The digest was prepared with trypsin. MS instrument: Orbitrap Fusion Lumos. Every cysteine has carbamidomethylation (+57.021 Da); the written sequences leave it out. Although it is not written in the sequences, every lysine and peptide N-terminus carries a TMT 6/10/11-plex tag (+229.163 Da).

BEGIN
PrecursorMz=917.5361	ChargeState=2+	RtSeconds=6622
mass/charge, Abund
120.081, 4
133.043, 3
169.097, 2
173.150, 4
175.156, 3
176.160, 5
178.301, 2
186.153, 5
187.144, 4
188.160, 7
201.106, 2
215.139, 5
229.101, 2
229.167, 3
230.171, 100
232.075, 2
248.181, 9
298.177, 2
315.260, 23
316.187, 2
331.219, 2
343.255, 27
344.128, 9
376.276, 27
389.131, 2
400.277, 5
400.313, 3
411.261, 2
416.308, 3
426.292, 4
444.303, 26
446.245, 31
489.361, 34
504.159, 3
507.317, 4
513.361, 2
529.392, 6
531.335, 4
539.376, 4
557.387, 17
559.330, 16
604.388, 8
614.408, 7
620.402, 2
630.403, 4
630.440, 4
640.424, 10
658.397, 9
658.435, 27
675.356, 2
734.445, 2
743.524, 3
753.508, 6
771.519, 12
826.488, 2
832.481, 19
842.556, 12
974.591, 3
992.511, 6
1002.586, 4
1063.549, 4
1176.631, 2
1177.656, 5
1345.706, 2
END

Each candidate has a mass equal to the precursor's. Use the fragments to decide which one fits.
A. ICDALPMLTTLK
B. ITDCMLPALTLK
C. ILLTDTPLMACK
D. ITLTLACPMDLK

Answer: D

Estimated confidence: secure
Fragment ions:
133.043: imm(C(cam))
187.144: int. TL-28
201.106: int. PM-28
215.139: int. TL
229.101: int. PM
230.171: cleaved tag
232.075: int. AC
298.177: int. TLT-18
315.260: a1
316.187: int. TLT
343.255: b1
344.128: int. PMD
376.276: y1
389.131: int. CPM
416.308: a2
426.292: b2-18
444.303: b2
489.361: y2
504.159: int. CPMD
529.392: a3
539.376: b3-18
557.387: b3
604.388: y3
630.440: a4
640.424: b4-18
658.435: b4
743.524: a5
753.508: b5-18
771.519: b5
832.481: y5
842.556: b6
974.591: a7
992.511: y6
1002.586: b7
1063.549: y7
1176.631: y8
1345.706: b10